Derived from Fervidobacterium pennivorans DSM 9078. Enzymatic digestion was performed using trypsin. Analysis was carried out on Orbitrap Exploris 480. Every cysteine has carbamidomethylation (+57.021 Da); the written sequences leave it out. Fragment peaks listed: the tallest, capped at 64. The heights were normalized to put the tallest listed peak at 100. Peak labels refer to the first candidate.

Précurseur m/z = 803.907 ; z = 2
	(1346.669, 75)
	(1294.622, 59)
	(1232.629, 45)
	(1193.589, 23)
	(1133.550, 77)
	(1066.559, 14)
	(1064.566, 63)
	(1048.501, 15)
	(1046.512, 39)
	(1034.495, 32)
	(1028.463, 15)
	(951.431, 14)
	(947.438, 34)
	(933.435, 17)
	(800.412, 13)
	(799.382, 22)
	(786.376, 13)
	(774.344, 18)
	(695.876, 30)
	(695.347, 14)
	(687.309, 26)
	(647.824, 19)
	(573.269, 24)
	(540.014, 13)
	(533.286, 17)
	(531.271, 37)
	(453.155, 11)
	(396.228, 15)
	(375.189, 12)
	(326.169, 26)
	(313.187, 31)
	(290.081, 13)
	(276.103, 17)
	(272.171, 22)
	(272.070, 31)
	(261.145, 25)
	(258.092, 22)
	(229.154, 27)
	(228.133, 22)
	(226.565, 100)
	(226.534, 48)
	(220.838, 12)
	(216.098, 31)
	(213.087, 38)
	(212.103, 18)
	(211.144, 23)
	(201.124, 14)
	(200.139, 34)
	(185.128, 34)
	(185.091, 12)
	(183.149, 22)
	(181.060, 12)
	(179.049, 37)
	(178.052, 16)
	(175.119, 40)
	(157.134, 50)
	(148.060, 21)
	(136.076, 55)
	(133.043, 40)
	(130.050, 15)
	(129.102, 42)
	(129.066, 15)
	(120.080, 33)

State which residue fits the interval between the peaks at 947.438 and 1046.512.
Observed 99.074, residue mass 99.068, matched to valine (V).

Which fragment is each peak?
y1+ +E 148.060; y2+ +I 261.145; y3+ +N 375.189; y8+ 947.438; y9+ +V 1046.512; y10+ +F 1193.589; y11+ +T 1294.622; y11++ 647.824; b2+ +AL 185.128; b3+ +Q 313.187; b10+ 1133.550; b11+ +V 1232.629; b12+ +N 1346.669; y1-H2O+ 130.050; b4-H2O+ 396.228; a2+ 157.134; immonium F 120.080

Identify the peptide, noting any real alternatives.
1) ALQTFVSRDDVNIE - 99%

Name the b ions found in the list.
b2, b3, b10, b11 and b12.

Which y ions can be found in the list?
y1, y2, y3, y8, y9, y10 and y11.